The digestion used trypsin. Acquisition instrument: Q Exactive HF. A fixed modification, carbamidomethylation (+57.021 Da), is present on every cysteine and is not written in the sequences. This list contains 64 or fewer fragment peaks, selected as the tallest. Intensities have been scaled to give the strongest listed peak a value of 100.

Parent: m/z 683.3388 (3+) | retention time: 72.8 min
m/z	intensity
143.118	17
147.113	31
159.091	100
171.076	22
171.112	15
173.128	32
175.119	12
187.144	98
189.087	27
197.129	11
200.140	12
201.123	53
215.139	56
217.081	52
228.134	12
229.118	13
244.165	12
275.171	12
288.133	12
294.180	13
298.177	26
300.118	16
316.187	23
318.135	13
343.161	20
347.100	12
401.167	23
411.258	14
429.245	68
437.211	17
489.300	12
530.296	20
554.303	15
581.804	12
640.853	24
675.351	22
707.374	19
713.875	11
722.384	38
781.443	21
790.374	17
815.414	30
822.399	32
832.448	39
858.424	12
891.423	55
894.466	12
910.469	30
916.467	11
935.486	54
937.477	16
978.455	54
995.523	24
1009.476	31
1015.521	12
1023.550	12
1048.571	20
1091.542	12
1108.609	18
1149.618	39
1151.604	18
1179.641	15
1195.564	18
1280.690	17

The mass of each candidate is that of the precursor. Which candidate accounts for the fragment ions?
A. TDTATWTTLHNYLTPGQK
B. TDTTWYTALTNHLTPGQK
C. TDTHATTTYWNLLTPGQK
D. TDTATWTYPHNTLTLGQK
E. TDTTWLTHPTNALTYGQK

B

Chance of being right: 99%
Peak labels:
147.11 → y1
159.09 → Imm-W
189.09 → a2
217.08 → b2
275.17 → y2
300.12 → b3-H2O
401.17 → b4-H2O
429.25 → y4
530.30 → y5
581.80 → y11-NH3^2
640.85 → y12^2
713.88 → y13-NH3^2
722.38 → y13^2
815.41 → y14^2
894.47 → y8
916.47 → y16^2
995.52 → y9
1108.61 → y10
1179.64 → y11
1280.69 → y12
Apparently also in the isolation window: TLTIIDTGIGMTK/2 at m/z 682.38, with b2 215.14, b3 316.19, y7 707.37, y8 822.40, y9 935.49, y10 1048.57, y11 1149.62